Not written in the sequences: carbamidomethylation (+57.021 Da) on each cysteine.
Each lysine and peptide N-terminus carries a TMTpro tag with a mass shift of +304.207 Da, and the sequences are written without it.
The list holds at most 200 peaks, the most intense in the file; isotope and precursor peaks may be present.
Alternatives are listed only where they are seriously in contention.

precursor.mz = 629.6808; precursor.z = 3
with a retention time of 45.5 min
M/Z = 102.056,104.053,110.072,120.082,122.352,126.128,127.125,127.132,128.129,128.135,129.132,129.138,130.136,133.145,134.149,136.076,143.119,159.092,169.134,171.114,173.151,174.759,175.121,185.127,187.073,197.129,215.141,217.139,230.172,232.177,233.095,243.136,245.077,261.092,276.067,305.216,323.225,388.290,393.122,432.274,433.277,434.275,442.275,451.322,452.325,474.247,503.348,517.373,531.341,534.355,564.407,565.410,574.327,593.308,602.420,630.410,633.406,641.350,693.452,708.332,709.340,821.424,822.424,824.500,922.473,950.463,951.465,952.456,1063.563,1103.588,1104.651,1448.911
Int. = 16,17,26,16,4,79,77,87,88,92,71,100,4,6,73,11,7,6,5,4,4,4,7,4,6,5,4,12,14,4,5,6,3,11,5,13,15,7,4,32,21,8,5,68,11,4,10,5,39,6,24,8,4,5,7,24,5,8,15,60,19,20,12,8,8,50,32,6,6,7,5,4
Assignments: 451.322 -> y1 +K | 564.407 -> y2 +I | 693.452 -> y3 +E | 824.500 -> y4 +M | 593.308 -> b2 +QC | 708.332 -> b3 +D | 821.424 -> b4 +L | 950.463 -> b5 +E | 922.473 -> a5 | 215.141 -> LE-CO internal | 233.095 -> ME-CO internal | 243.136 -> LE internal | 261.092 -> ME internal | 276.067 -> CD internal | 102.056 -> immonium E | 104.053 -> immonium M | 305.216 -> whole tag | 126.128 -> reporter | 127.125 -> reporter | 127.132 -> reporter | 128.129 -> reporter | 128.135 -> reporter | 129.132 -> reporter | 129.138 -> reporter | 130.136 -> reporter | 133.145 -> reporter | 134.149 -> reporter | 452.325 -> y1 13C | 565.410 -> y2 13C | 709.340 -> b3 13C | 822.424 -> b4 13C | 951.465 -> b5 13C
Likeliest peptide: QCDLEIMEIK [0.99]
PTMs: only the fixed ones | Elemental formula: C69[13C]14H141N15[15N]4O25S2 | Precursor error: +3.6 ppm | Matched intensity: 75% | Backbone bonds with an ion: 8 of 9 | Measured neutral mass: 1886.021 Da | Order taken from the database: Q1-C2

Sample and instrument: Species of origin: Mus musculus. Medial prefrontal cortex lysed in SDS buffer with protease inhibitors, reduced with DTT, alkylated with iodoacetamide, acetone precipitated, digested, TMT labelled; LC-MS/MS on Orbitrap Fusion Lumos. Sample conditions: material: medial prefrontal cortex. Peptides were generated by digestion with trypsin. The measurements were made on Orbitrap Fusion Lumos.